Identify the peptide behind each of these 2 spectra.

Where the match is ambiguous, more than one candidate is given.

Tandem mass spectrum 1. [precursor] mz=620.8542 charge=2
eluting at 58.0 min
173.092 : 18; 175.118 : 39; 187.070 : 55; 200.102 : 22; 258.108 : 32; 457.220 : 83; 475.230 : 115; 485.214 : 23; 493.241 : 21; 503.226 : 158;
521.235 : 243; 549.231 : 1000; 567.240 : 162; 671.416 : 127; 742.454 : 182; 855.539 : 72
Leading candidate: DAAQLAGLNVLR
Reliability: 99%
Alternative assignments: none
Matched intensity: 22%
Observed mass: 1239.694 Da
Labelled peaks: 175.12 = y1, 671.42 = y6, 742.45 = y7, 855.54 = y8, 187.07 = b2, 258.11 = b3

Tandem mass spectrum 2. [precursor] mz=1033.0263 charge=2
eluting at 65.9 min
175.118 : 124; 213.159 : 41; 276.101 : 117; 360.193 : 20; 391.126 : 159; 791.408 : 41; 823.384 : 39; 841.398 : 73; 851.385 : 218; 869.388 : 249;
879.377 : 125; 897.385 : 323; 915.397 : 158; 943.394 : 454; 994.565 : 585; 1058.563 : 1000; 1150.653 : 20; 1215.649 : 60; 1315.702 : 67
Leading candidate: VLM(+15.99)QDFTGVPAVVDLAAM(+15.99)R
Reliability: 90%
Alternative assignments: none
Matched intensity: 59%
Observed mass: 2064.038 Da
Labelled peaks: 175.12 = y1, 791.41 = y7, 1058.56 = y10, 1315.70 = y13, 213.16 = b2, 360.19 = b3, 851.39 = b7, 994.57 = y10-64, 1150.65 = y12-64, 391.13 = int M(+15.99)QD

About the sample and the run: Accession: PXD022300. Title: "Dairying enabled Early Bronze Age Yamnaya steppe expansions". Sample details: organism: Homo sapiens; material: dental calculus (ancient). Peptides were generated by digestion with trypsin. Instrument = Q Exactive HF.